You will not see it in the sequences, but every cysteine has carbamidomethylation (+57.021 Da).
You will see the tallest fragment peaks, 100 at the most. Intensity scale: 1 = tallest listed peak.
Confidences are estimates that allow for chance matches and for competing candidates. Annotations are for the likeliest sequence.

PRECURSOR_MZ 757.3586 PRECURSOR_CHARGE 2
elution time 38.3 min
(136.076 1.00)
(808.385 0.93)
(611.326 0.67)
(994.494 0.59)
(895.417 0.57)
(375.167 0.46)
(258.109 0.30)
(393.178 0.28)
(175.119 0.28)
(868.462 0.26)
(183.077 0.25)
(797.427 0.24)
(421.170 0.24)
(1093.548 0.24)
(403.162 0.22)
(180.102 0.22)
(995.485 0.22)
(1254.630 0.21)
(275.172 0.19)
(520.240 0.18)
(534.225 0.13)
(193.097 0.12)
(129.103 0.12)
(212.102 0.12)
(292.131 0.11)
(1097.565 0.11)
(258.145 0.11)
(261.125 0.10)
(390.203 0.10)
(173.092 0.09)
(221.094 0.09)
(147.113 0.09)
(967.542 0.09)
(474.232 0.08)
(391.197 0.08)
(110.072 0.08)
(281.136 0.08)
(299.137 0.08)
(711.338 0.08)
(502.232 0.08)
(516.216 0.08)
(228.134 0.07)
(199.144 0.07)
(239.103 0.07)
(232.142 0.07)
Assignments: 136.076: immonium Y, 808.385: y7, 994.494: y9, 895.417: y8, 258.109: b3, 393.178: a4, 183.077: b2-H2O, 421.170: b4, 1093.548: y10, 403.162: b4-H2O, 275.172: y2, 520.240: b5, 193.097: int. GY-CO, 129.103: y1-H2O, 292.131: int. AGY, 258.145: y2-NH3, 390.203: y3, 173.092: a2, 221.094: int. GY, 147.113: y1, 391.197: int. AGYV, 711.338: y6, 502.232: b5-H2O, 199.144: int. VV
Candidate sequences:
1. EAGYVVSPGTYDQK: probable
Elemental formula: C67H100N16O24 | Precursor mass error: -4.6 ppm | Protein match: Probable succinyl-diaminopimelate desuccinylase (Pden_3894, A1B8W6) | Location: 357-370 | Measured neutral mass: 1512.703 Da

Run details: Sample source (organism): Paracoccus denitrificans PD1222. The study asks how marine Proteobacteria assimilate glyoxylate derived from glycolate, and proposes the β-hydroxyaspartate cycle. The proteome of Paracoccus denitrificans grown on glycolate was compared with growth on succinate, with four replicate cultures per carbon source. Sample conditions: strain: PD1222; material: cells; time: mid-exponential phase; extract: SDS lysate, tryptic peptides (SP3). The proteins underwent trypsin digestion. Tandem mass spectra were obtained on Q Exactive.